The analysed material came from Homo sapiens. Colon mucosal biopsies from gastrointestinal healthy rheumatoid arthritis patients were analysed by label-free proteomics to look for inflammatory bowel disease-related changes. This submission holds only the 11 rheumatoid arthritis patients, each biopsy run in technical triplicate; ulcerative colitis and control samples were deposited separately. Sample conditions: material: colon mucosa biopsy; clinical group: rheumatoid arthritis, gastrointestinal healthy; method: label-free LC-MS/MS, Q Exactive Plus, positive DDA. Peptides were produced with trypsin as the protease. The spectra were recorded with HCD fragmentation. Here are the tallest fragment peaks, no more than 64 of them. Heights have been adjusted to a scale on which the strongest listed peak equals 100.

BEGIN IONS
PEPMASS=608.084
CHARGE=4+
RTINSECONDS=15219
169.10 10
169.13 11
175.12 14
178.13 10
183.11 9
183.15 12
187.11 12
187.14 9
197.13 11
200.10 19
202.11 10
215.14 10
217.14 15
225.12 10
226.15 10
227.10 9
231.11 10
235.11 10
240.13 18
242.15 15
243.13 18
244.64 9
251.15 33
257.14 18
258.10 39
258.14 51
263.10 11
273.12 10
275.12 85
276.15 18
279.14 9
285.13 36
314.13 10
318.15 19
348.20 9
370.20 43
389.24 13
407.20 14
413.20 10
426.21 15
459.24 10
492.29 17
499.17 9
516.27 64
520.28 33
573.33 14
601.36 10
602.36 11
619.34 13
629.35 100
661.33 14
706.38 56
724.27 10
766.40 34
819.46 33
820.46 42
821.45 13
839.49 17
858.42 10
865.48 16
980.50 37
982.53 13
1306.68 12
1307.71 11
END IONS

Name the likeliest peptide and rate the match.
HHLQIPIHFPKDFLSVMLEK, 0.99

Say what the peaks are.
- y(2), 276.15
- y(3), 389.24
- y(4), 520.28
- y(5), 619.34
- y(6), 706.38
- y(7), 819.46
- b(2), 275.12
- b(4), 516.27
- b(5), 629.35
- b(7), 839.49
- y(2)-18, 258.14
- b(3)-18, 370.20
- a(5), 601.36
- int SV-18, 169.10
- int SV, 187.11
- int LE-28, 215.14
- int LE-18, 225.12
- int PK, 226.15
- int VM, 231.11
- int DF-28, 235.11
- int LQ, 242.15
- int LE, 243.13
- int HL, 251.15
- int HF-28, 257.14
- int DF, 263.10
- int HF, 285.13
- int SVM, 318.15
- int PIH, 348.20
- int HLQI, 492.29

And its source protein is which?
Glutathione S-transferase kappa 1 (GSTK1, Q9Y2Q3), residues 75 to 94.

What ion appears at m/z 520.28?
Identity of m/z 520.28: y(4) - the last 4 residues (MLEK), charge 1+.

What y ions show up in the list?
y2, y3, y4, y5, y6 and y7.

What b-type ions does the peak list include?
b2, b4, b5 and b7.